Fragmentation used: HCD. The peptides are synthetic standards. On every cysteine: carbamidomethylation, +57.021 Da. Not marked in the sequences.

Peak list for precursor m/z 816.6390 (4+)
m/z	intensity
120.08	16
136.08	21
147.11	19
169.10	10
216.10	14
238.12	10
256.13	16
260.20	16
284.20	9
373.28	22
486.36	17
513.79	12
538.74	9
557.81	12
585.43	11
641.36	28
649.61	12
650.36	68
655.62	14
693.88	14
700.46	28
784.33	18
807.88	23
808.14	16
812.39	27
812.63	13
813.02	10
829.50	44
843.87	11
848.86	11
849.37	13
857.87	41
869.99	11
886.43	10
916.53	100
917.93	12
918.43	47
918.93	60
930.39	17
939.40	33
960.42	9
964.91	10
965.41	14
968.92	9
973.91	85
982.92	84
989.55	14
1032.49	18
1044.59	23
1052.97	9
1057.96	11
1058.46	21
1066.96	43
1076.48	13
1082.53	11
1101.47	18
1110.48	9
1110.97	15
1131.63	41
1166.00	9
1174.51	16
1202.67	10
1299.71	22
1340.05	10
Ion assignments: 147.11 [y1]; 260.20 [y2]; 373.28 [y3]; 486.36 [y4]; 585.43 [y5]; 700.46 [y6]; 829.50 [y7]; 916.53 [y8]; 1044.59 [y9]; 1131.63 [y10]; 1202.67 [y11]; 1299.71 [y12]; 650.36 [y12(2+)]; 693.88 [y13(2+)]; 1076.48 [b9]; 538.74 [b9(2+)]; 784.33 [b13(2+)]; 857.87 [b14(2+)]; 939.40 [b15(2+)]; 982.92 [b16(2+)]; 655.62 [b16(3+)]; 1066.96 [b18(2+)]; 1110.48 [b19(2+)]; 1174.51 [b20(2+)]; 1340.05 [b23(2+)]; 513.79 [y9-H2O(2+)]; 557.81 [y10-NH3(2+)]; 641.36 [y12-H2O(2+)]; 1058.46 [b9-H2O]; 848.86 [b14-H2O(2+)]; 930.39 [b15-H2O(2+)]; 973.91 [b16-H2O(2+)]; 1057.96 [b18-H2O(2+)]; 1101.47 [b19-H2O(2+)]; 1166.00 [b20-NH3(2+)]; 812.39 [precursor-NH3(4+)]; 169.10 [int PA]; 216.10 [int SQ]; 238.12 [int GTP-H2O]; 256.13 [int GTP]; 120.08 [immonium F]; 136.08 [immonium Y]; 849.37 [b14-H2O(2+) 13C]
Proposed peptides:
1) EFFDHKNGTPFSCFYSPASQSEDVILIK [99%]
Elemental formula: C149H215N35O46S | Theoretical neutral mass: 3262.5281 Da | Error: -0.4 ppm | Cleavages seen: 16 of 27 | Precursor neutral mass: 3262.527 Da | Residues whose order the peaks leave open: E1-T9, P10-C13